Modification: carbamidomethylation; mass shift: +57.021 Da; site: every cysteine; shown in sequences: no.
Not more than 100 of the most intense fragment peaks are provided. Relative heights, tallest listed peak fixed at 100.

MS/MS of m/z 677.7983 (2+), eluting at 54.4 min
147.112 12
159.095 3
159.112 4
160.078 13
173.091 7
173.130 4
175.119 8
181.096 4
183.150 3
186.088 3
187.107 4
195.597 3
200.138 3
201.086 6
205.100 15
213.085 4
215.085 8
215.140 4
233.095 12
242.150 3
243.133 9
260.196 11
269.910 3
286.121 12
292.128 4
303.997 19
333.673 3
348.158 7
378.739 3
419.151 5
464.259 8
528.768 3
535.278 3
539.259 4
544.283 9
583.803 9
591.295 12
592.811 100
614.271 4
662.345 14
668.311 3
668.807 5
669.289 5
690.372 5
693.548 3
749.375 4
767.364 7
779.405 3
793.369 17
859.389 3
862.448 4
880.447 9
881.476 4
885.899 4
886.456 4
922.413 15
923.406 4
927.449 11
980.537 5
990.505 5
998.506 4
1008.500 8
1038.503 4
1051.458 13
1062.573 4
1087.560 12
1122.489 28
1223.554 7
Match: MTAEEMASDELK, probability 0.99
Backbone bonds with an ion: 8 of 11 | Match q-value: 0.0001 | Source protein: Transcription elongation factor A protein 1 (TCEA1, Q29RL9) | Residues: 223-234 | Organism: Bos taurus | Order taken from the database: M6-A7, S8-E10
Fragment annotation:
147.112  y1
205.100  a2
215.085  b2-H2O
233.095  b2
260.196  y2
286.121  b3-H2O
591.295  y5
669.289  prec-NH3++
793.369  y7
922.413  y8
1051.458  y9
1122.489  y10
1223.554  y11

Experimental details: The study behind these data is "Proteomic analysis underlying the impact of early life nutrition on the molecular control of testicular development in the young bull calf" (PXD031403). The material is from Bos taurus. Recorded for this sample: material: testes parenchyma. The protease used was trypsin. MS instrument: Q Exactive | fragmentation: HCD.